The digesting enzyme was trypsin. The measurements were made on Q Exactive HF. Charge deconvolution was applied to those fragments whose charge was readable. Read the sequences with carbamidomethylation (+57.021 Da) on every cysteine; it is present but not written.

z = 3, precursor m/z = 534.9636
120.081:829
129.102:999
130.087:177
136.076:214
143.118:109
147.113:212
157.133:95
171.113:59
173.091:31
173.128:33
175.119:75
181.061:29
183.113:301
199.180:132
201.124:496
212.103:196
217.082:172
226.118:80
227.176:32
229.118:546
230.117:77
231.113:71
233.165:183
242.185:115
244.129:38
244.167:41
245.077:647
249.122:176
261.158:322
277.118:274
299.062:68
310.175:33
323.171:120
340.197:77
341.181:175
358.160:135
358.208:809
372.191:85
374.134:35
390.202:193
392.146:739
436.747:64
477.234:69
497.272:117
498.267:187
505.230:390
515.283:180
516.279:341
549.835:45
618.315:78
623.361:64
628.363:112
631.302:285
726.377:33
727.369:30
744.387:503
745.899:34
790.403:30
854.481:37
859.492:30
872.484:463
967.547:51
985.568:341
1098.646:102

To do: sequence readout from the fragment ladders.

For the precursor at m/z 534.9636 in charge state 3+, the neutral mass is 1601.869 Da.

Reading from the C-terminal end, the y series starts at water plus a proton (19.018):
y1 147.113: +128.095 = K
y2 261.158: +114.045 = N
y3 358.208: +97.050 = P
y5 516.279: +158.071 = a gap that could be A + S, or G + T
y6 631.302: +115.023 = D
y7 744.387: +113.085 = L/I
y8 872.484: +128.097 = K
y9 985.568: +113.084 = L/I
y10 1098.646: +113.078 = L/I
How far from the last y ion to MH+? 504.23 = a stretch of undetermined residues

b series, reading in from the N-terminus, initial value a proton (1.007):
b2 229.118: +228.111 = a gap that could be D + L/I, or E + V, or M + P
b3 358.160: +129.042 = E
b4 505.230: +147.070 = F
b5 618.315: +113.085 = L/I
b7 859.492: +241.177 = a gap that could be K + L/I

That gives <gap 228.111>EFLLKLD<gap 158.071>PNK; these steps do not settle the rest. Each L may be isoleucine.

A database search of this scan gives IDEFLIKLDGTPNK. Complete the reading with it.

Gap 228.111 -> ID (228.111)
Gap 158.071 -> GT (158.069)
The whole peptide comes to 1601.866 Da, against 1601.869 measured.

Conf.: 0.99
Peak identities:
- y1 +K, 147.113
- y2 +N, 261.158
- y3 +P, 358.208
- y5 +GT, 516.279
- y6 +D, 631.302
- y7 +L, 744.387
- y8 +K, 872.484
- y8^2, 436.747
- y9 +I, 985.568
- y10 +L, 1098.646
- y10^2, 549.835
- y11^2 +F, 623.361
- y13^3 +DE, 497.272
- b2 +ID, 229.118
- b3 +E, 358.160
- b4 +F, 505.230
- b5 +L, 618.315
- b7 +IK, 859.492
- y1-H2O, 129.102
- y1-NH3, 130.087
- y2-NH3, 244.129
- y3-H2O, 340.197
- y3-NH3, 341.181
- y5-H2O, 498.267
- y7-H2O, 726.377
- y7-NH3, 727.369
- y8-H2O, 854.481
- y9-H2O, 967.547
- a2, 201.124
- a4, 477.234
- internal LI-CO, 199.180
- internal PN, 212.103
- internal DE-CO, 217.082
- internal LI, 227.176
- internal IK, 242.185
- internal DE, 245.077
- internal EF-CO, 249.122
- internal EF, 277.118
- internal EFL-H2O, 372.191
- internal DEF-H2O, 374.134
- internal EFL, 390.202
- internal DEF, 392.146
- Imm-F, 120.081